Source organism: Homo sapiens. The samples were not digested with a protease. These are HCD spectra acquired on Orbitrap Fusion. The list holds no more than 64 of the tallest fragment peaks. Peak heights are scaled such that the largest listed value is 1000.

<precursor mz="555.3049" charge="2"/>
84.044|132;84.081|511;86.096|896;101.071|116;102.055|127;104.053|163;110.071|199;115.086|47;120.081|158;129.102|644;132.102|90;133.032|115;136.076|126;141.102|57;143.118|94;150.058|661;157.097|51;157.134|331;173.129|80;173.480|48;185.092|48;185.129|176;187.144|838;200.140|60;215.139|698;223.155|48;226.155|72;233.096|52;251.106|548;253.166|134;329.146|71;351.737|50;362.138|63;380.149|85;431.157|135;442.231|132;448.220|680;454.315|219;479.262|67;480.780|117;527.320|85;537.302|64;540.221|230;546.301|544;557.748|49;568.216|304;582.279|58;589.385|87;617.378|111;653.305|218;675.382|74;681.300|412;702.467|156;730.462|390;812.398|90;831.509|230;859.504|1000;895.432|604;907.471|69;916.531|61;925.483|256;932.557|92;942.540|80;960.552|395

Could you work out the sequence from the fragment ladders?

The precursor's neutral mass is 1108.595 Da, given m/z 555.3049 and charge 2+.

The y ions, taken from the C-terminus, build up from water plus a proton (19.018):
y1 150.058: +131.040 = M
y2 251.106: +101.048 = T
y3 380.149: +129.043 = E
y(n) 812.398: +432.249 = a gap that this step does not resolve
y(n) 925.483: +113.085 = L/I
Mass difference, last y ion to MH+: 184.12 = a mass that would fit A + L/I

b series, read from the N-terminus, starting from a proton (1.007):
b2 185.129: +184.122 = a mass that would fit A + L/I
b4 454.315: +269.186 = a mass that would fit L/I + R
b5 617.378: +163.063 = Y
b6 730.462: +113.084 = L/I
b7 859.504: +129.042 = E
b8 960.552: +101.048 = T
Delta mass, final b ion to full peptide (MH+ minus water): 131.04 = M

From b 454.315, y 812.398 and the neutral mass: 156.10 = R

That gives {184.122}LRYLETM; these steps do not settle the rest. Each L may be isoleucine.

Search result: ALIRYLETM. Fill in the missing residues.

Gap 184.122 -> AL (184.121)
Peptide mass: 1108.595 Da (calculated).

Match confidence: firm, 99%
Matched peaks:
y1: 150.058
y2: 251.106
y3: 380.149
y6: 812.398
y7: 925.483
b2: 185.129
b4: 454.315
b5: 617.378
b6: 730.462
b7: 859.504
b8: 960.552
b8++: 480.780
y2-H2O: 233.096
y3-H2O: 362.138
y7-H2O: 907.471
b8-H2O: 942.540
a2: 157.134
a5: 589.385
a6: 702.467
a7: 831.509
a8: 932.557
precursor-H2O++: 546.301
imm(E-H2O): 84.044
imm(L/I): 86.096
imm(E): 102.055
imm(M): 104.053
imm(Y): 136.076